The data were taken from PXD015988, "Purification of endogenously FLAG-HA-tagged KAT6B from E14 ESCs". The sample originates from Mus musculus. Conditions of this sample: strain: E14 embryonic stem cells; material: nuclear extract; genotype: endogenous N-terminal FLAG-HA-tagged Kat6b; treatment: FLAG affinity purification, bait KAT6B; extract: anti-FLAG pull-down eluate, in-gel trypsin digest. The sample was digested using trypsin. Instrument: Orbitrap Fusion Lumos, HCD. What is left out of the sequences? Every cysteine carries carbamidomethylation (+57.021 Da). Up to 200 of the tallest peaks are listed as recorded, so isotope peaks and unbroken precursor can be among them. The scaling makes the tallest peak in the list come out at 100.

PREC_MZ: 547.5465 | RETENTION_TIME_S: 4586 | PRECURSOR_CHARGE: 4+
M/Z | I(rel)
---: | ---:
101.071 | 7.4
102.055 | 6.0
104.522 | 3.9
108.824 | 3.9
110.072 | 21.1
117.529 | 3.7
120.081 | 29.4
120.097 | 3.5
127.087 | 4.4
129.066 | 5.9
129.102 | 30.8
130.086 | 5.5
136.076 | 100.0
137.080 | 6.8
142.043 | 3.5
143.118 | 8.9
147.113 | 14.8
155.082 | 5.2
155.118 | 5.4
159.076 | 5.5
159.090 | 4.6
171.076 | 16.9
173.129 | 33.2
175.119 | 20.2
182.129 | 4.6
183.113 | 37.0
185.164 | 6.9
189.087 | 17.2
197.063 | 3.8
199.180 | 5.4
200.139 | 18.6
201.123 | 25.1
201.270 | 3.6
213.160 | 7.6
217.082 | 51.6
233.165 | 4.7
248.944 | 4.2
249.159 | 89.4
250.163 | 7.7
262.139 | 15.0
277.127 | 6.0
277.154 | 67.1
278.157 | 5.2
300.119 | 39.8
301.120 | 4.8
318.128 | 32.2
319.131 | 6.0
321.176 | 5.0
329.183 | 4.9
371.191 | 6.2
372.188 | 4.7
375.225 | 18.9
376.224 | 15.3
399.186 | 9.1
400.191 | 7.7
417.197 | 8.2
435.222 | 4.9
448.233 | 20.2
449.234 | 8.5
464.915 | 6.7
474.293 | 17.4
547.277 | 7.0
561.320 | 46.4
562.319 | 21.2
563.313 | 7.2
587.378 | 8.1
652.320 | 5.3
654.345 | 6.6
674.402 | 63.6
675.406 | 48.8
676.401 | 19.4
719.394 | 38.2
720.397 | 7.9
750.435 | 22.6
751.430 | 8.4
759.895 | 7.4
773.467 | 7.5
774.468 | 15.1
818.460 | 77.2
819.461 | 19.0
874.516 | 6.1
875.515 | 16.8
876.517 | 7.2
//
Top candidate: QVTSAEHLKDQTVYIVLDK (90%)
Calculated mass: 2186.1583 Da
Precursor error: -0.6 ppm
Backbone bonds with an ion: 7 of 18
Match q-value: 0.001
Protein: Origin recognition complex subunit 5 (Orc5, Q9WUV0)
Measured neutral mass: 2186.157 Da
Assigned peaks: 101.071 -> a(1) | 102.055 -> E immonium | 110.072 -> H immonium | 129.102 -> y(1)-H2O | 130.086 -> y(1)-NH3 | 136.076 -> Y immonium | 137.080 -> Y immonium isotope | 147.113 -> y(1) | 200.139 -> a(2) | 262.139 -> y(2) | 329.183 -> b(3) | 372.188 -> internal-KDQ | 375.225 -> y(3) | 376.224 -> internal-VYI | 399.186 -> b(4)-NH3 | 474.293 -> y(4) | 587.378 -> y(5) | 750.435 -> y(6)